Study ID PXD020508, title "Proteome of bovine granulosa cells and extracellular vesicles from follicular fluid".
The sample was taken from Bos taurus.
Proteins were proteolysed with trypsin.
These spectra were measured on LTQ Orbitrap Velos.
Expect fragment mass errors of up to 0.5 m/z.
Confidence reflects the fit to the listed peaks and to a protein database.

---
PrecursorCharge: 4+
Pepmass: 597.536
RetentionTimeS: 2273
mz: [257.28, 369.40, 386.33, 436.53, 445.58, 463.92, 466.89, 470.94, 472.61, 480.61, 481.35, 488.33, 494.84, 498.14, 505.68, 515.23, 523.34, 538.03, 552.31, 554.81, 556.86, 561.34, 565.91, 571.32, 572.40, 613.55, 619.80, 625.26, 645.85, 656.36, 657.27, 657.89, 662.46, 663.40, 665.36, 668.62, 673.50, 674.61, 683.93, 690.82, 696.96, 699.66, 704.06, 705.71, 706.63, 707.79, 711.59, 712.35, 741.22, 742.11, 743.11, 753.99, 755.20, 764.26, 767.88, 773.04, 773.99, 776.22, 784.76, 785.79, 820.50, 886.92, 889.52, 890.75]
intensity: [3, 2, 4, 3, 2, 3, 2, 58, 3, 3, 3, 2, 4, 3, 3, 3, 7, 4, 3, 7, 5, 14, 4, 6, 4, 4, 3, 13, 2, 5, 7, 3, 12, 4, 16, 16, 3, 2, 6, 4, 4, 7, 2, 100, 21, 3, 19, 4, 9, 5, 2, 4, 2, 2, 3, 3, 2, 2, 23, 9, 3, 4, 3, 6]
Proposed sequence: AGQEETGFSAPSSQPAKESHSVR - high
Modifications: none; Monoisotopic mass: 2386.1149 Da; Explained intensity: 41%; Protein: Solute carrier family 29 member 1 (SLC29A1, F6PZI3); Position in protein: 340-362; Species: Bos taurus; Observed mass: 2386.115 Da
Peak assignments: y13+++ at 470.94 | y14++ at 741.22 | y15++ at 784.76 | b5 at 515.23 | b13++ or y18+++ at 625.26 | y13++ or b21+++ at 705.71